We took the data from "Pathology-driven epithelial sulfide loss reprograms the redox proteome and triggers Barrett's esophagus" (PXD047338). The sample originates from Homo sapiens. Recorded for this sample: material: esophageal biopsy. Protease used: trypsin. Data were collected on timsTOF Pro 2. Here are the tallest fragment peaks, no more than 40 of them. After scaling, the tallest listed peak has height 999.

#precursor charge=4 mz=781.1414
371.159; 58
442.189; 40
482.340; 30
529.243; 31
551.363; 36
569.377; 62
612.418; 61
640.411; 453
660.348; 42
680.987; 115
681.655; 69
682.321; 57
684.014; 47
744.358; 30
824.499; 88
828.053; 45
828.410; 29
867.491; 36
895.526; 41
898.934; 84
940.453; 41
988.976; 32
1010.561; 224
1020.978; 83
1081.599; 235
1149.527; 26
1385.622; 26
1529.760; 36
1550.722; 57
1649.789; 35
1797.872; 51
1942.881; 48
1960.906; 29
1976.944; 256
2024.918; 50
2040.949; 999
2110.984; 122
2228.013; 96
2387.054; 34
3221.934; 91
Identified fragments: 1550.722 -> y13 | 1649.789 -> y14 +V | 898.934 -> y15++ +F | 2040.949 -> y17 +PM[Oxidation] | 1020.978 -> y17++ | 680.987 -> y17+++ | 1149.527 -> y20++ +ADA | 828.053 -> y22+++ +PS | 482.340 -> b4 | 569.377 -> b5 +S | 640.411 -> b6 +A | 824.499 -> b8 +PS | 895.526 -> b9 +A | 1010.561 -> b10 +D | 1081.599 -> b11 +A | 1976.944 -> y17-CH4SO | 988.976 -> y17-CH4SO++ | 551.363 -> b5-H2O | 612.418 -> a6 | 442.189 -> PSADA internal
Proposed peptide: RVIISAPSADAPM[Oxidation]FVM[Oxidation]GVNHEKYDNSLK - high
PTMs: oxidation on M13 and oxidation on M16 | Precursor mass error: -0.2 ppm | Bonds covered: 10 of 27 | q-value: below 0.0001 | Source protein: Glyceraldehyde-3-phosphate dehydrogenase (GAPDH, P04406) | Order taken from the database: R1-I4, P7-S8, P12-M13, M16-K28